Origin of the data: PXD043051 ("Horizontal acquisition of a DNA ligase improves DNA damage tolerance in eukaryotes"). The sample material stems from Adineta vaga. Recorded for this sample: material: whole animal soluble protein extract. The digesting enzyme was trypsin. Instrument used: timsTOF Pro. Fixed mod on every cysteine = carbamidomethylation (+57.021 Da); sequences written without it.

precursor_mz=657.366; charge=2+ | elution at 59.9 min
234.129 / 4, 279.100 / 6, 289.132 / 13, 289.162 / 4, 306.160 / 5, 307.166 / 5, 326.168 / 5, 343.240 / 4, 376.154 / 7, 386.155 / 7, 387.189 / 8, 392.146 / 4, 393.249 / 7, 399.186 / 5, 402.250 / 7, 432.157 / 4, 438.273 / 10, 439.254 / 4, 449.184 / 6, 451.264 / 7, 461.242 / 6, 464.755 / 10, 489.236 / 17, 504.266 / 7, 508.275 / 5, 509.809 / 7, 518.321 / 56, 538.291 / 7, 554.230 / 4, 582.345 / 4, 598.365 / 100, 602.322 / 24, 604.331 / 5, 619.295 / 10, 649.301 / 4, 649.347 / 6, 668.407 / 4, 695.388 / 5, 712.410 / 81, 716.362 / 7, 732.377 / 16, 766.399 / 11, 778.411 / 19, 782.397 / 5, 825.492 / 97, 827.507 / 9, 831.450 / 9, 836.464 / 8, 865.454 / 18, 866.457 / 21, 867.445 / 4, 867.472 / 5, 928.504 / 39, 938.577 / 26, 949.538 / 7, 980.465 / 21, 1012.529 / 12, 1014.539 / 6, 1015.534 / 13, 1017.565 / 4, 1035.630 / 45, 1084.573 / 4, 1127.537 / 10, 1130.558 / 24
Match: YDPILNPVLNR (0.99)
Mods: none
Elemental formula: C60H96N16O17
Share of listed intensity explained: 55%
Cleavages seen: 7 of 10
Observed mass: 1312.717 Da
Order taken from the database: Y1-D2, P7-V8, N10-R11
Ion assignments: 289.162 y2; 402.250 y3; 598.365 y5; 712.410 y6; 825.492 y7; 938.577 y8; 1035.630 y9; 518.321 y9 2+; 279.100 b2; 376.154 b3; 489.236 b4; 602.322 b5; 716.362 b6; 695.388 y6-NH3; 509.809 y9-NH3 2+; 461.242 a4; 438.273 int(PILN); 439.254 int(DPIL)
Probable second peptide in the scan: WFDSPTEIYR (2+, m/z 657.31): 449.184 b3; 451.264 y3; 778.411 y6; 980.465 y8; 1127.537 y9